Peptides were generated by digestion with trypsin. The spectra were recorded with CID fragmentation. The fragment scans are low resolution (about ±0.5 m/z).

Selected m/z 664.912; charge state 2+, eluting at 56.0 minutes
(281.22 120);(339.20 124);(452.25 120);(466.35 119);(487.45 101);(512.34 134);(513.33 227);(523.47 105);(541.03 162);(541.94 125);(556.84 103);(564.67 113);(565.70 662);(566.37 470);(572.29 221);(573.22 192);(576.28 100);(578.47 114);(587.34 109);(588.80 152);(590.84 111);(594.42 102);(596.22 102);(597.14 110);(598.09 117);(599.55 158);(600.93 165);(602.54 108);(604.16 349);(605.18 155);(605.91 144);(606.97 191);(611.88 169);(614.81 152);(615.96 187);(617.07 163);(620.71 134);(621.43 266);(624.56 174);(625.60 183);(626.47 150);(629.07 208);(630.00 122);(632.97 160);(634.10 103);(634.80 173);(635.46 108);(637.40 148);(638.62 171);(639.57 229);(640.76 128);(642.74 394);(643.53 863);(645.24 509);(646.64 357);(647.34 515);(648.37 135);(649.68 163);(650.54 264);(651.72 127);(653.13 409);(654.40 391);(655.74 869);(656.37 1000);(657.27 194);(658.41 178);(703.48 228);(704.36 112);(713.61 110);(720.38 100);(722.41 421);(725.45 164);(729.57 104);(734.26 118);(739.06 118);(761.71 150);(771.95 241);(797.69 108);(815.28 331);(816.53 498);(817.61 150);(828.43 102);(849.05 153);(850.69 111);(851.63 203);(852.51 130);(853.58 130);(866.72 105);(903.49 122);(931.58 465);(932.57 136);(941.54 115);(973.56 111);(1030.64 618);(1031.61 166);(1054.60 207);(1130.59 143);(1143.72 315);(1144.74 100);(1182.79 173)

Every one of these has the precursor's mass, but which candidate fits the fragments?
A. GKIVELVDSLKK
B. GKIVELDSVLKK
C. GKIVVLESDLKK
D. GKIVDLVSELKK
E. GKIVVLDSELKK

D = GKIVDLVSELKK. A count of matched b and y ions gives 11 for A, 10 for B, 10 for C, 14 for D and 10 for E.

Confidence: 99%
Ion assignments:
281.22,b3-H2O
513.33,b5
587.34,y5-NH3
655.74,prec-H2O^2
703.48,y6
704.36,y6 iso1
725.45,b7
816.53,y7
817.61,y7 iso1
931.58,y8
932.57,y8 iso1
941.54,b9
1030.64,y9
1031.61,y9 iso1
1054.60,b10
1143.72,y10
1144.74,y10 iso1
1182.79,b11